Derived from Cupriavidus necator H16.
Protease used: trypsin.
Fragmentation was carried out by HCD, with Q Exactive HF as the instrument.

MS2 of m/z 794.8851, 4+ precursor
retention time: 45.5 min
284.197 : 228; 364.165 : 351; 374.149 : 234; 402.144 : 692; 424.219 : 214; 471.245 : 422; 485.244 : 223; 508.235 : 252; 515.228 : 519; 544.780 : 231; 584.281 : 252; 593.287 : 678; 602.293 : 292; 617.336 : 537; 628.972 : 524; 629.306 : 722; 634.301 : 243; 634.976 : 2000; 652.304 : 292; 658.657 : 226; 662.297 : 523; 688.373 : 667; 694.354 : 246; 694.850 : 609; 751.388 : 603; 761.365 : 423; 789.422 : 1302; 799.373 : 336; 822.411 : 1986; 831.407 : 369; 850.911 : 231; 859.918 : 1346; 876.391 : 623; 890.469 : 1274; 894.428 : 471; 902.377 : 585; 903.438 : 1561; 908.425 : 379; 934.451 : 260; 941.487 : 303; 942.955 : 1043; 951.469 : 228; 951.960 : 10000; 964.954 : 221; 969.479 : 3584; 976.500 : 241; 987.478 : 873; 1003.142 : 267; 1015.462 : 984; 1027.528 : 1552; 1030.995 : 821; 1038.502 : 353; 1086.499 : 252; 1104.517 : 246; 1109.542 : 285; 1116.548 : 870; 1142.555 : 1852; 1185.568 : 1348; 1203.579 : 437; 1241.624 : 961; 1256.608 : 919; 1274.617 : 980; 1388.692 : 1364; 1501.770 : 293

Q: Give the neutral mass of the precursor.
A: In daltons, 3175.511, from (m/z − 1.00728) × 4.

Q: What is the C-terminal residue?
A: Arginine, i.e. R.

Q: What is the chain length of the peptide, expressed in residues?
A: It contains 31 residues.

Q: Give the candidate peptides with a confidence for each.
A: AVLTGHDGAFFSAPSGC(+57.02)IFVDHTTASANVAR
Conf.: very strong

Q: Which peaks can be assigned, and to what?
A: 951.960 = y18(2+) | 969.479 = b10 | 634.976 = y18(3+) | 822.411 = b9 | 1142.555 = y11 | 903.438 = y17(2+) | 1027.528 = y10 | 1388.692 = y13 | 1185.568 = b12-H2O | 859.918 = y16(2+) | 789.422 = y8 | 890.469 = y9 | 942.955 = y18-H2O(2+) | 1274.617 = b13 | 1241.624 = y12 | 1256.608 = b13-H2O | 987.478 = y19(2+) | 1116.548 = b11 | 1030.995 = y20(2+) | 402.144 = PSGC(+57.02) internal | 593.287 = b12-H2O(2+) | 688.373 = y7 | 694.850 = y13(2+) | 617.336 = y6 | 662.297 = PSGC(+57.02)IF internal | 515.228 = PSGC(+57.02)I internal | 894.428 = y17-H2O(2+) | 1203.579 = b12 | 831.407 = y15(2+) | 941.487 = a10 | 1501.770 = y14 | 602.293 = b12(2+) | 694.354 = b7 | 850.911 = y16-H2O(2+) | 284.197 = b3 | 951.469 = b10-H2O | 658.657 = y19(3+) | 485.244 = b10(2+)

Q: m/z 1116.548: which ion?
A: What appears at m/z 1116.548 is b11, namely the first 11 residues (AVLTGHDGAFF), charge 1+.